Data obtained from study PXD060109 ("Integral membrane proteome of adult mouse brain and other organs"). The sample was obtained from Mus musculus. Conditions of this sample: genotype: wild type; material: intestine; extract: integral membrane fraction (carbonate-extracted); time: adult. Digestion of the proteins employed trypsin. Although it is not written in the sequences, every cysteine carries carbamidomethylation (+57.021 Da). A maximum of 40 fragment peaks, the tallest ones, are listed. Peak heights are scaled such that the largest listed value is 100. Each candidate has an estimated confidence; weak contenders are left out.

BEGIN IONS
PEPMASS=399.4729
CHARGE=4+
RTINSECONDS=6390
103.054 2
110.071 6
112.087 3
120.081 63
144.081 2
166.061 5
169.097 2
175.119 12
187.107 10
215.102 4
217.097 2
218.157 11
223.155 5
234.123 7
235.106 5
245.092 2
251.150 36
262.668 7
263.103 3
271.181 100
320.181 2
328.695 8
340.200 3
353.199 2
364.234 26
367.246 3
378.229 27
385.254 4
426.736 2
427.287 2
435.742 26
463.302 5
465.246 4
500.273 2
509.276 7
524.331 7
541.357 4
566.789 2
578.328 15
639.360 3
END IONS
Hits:
* LHIVDFDVDPLRR	0.99
Calculated monoisotopic mass: 1593.8627 Da
Matched intensity: 90%
Bonds covered: 9 of 12
Protein: Sodium-coupled monocarboxylate transporter 2 (Slc5a12, Q49B93)
Residues: 223-235
Neutral mass: 1593.862 Da
Labelled peaks: y1 (175.119) | y4 (541.357) | y4(2+) (271.181) | y5(2+) (328.695) | y6(2+) (378.229) | y7(2+) (435.742) | y8(2+) (509.276) | y9(2+) (566.789) | b2 (251.150) | b3 (364.234) | b4 (463.302) | b5 (578.328) | y4-17 (524.331) | y4-17(2+) (262.668) | y5-17 (639.360) | y5-17(2+) (320.181) | y7-18(2+) (426.736) | y8-18(2+) (500.273) | a2 (223.155) | internal-VD-28 (187.107) | internal-VD (215.102) | internal-DF-28 (235.106) | internal-DF (263.103) | internal-PLR (367.246) | internal-HIVD (465.246) | H immonium (110.071) | R-17 immonium (112.087) | F immonium (120.081)